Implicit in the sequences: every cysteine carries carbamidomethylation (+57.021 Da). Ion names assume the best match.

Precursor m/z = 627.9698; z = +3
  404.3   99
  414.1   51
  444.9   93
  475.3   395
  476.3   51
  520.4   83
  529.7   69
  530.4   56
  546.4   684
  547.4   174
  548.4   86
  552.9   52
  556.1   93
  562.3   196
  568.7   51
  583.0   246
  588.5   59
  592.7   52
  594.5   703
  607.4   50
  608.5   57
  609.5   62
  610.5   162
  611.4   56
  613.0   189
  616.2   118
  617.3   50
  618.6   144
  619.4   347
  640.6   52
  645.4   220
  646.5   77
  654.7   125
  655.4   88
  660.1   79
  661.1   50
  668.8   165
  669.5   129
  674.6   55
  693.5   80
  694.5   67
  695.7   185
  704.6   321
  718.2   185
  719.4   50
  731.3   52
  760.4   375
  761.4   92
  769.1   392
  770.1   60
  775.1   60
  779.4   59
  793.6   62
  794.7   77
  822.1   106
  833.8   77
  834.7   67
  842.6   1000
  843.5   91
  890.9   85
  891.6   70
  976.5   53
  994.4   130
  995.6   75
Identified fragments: 404.3 y3; 546.4 y5; 645.4 y6; 760.4 y7; 444.9 y8^2; 583.0 y10^2; 640.6 y11^2; 769.1 y13^2; 842.6 y14^2; 890.9 y15^2; 594.5 y15^3; 718.2 b6; 994.4 b8; 619.4 b10^2; 668.8 b11^2; 610.5 b10-H2O^2; 475.3 y4 or b4; 704.6 y12^2 or b12^2; 547.4 y5 isotope; 646.5 y6 isotope; 719.4 b6 isotope; 761.4 y7 isotope; 995.6 b8 isotope
Sequence: TPFEQDFEKDVAATQR (firm)
Molecular formula: C82H124N22O29
Calculated mass: 1880.8905 Da
Explained intensity: 65%
Cleavages seen: 10 of 15
Protein: Putative isocitrate lyase subunit A (aceAa, O07718)
Location: 12-27
Organism: Mycobacterium tuberculosis
Measured neutral mass: 1880.888 Da
Specificity: one end was not made by the enzyme

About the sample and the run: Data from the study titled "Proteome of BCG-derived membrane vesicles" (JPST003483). Species: Mycobacterium tuberculosis variant bovis BCG. The sample: strain: BCG; material: membrane vesicles; extract: SDS-PAGE in-gel tryptic digest. The proteins were cleaved with trypsin. Note that the instrument was LTQ Orbitrap Velos Pro. Expect fragment mass errors of up to 0.5 m/z.